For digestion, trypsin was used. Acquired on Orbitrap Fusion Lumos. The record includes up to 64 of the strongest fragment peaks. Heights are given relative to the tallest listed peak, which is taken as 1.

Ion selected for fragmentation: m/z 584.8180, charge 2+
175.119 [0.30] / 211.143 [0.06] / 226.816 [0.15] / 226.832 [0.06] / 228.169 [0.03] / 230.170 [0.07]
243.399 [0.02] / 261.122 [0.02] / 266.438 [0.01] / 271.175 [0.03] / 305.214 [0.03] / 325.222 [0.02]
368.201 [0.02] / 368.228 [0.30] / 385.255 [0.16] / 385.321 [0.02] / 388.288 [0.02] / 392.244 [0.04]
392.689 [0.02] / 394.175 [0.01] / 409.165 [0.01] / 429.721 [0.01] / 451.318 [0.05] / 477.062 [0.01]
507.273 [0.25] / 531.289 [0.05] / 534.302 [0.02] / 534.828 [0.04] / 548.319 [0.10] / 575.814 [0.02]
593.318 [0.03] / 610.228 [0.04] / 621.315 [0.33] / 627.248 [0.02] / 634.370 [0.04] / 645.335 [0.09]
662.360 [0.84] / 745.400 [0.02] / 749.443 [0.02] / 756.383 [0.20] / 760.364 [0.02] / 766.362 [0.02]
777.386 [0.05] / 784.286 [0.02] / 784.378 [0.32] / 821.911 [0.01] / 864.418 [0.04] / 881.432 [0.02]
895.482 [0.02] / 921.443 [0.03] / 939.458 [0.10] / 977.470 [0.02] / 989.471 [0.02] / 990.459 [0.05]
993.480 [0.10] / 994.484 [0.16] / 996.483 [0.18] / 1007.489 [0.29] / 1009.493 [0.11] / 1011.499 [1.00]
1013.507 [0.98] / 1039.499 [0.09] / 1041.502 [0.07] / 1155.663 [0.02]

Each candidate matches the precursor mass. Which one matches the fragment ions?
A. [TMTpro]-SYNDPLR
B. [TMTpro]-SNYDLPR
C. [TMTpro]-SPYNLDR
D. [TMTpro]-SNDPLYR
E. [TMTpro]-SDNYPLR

E, sequence [TMTpro]-SDNYPLR. Matched b and y ions by option: 6 for A, 5 for B, 3 for C, 5 for D and 10 for E.

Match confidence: firm, 99%
Peak annotations:
y1: 175.119
int PL: 211.143
int YP: 261.122
y2-NH3: 271.175
tag ion: 305.214
y3-NH3: 368.228
y3: 385.255
b1: 392.244
b2: 507.273
y4-NH3: 531.289
y4: 548.319
precursor-H2O²⁺: 575.814
a3: 593.318
b3: 621.315
y5-NH3: 645.335
y5: 662.360
a4: 756.383
y6-NH3: 760.364
b4-H2O: 766.362
y6: 777.386
b4: 784.378
b5: 881.432